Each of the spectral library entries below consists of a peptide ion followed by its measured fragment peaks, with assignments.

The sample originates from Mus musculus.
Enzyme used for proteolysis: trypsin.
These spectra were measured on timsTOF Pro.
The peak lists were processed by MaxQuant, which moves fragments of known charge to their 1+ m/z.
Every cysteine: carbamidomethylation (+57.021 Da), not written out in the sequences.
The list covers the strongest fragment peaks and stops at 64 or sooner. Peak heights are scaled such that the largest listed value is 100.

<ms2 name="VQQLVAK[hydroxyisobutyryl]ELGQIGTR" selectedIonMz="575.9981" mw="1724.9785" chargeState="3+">
<mz_array>1511.873 1279.706 1152.047 1151.562 1134.672 1040.362 985.564 983.564 982.563 956.565 947.465 932.515 878.421 873.480 871.410 870.495 857.456 853.509 832.477 810.459 800.816 798.958 796.262 770.434 768.423 765.406 750.430 746.467 744.436 740.928 717.203 711.406 706.369 691.356 683.379 663.592 645.929 639.389 636.372 631.350 630.314 579.829 566.800 557.255 545.219 536.303 533.589 513.331 503.273 488.211 476.189 469.275 455.263 451.172 430.284 428.768 427.254 415.209 368.162 356.187 344.184 340.166 325.095 240.092</mz_array>
<intensity_array>13 21 11 39 61 8 8 20 17 8 7 10 9 67 7 16 7 17 14 11 10 7 9 33 8 13 12 10 59 7 9 7 12 7 10 16 8 15 13 100 8 20 12 11 12 10 11 9 9 9 10 38 8 11 7 8 10 18 7 22 8 8 11 11</intensity_array>
<annotation>"" "" "" "" "b10-H2O" "" "" "b8 iso1" "b8" "" "" "" "" "y8" "" "" "" "b7" "" "" "" "" "" "" "" "" "" "" "y7" "y13-H2O++" "" "" "" "" "" "" "" "b6" "" "y6" "" "y10++" "" "" "" "" "" "" "" "" "" "b4" "" "" "" "" "b7++" "" "" "b3" "" "" "" ""</annotation>
</ms2>
Certainty: probable, 90%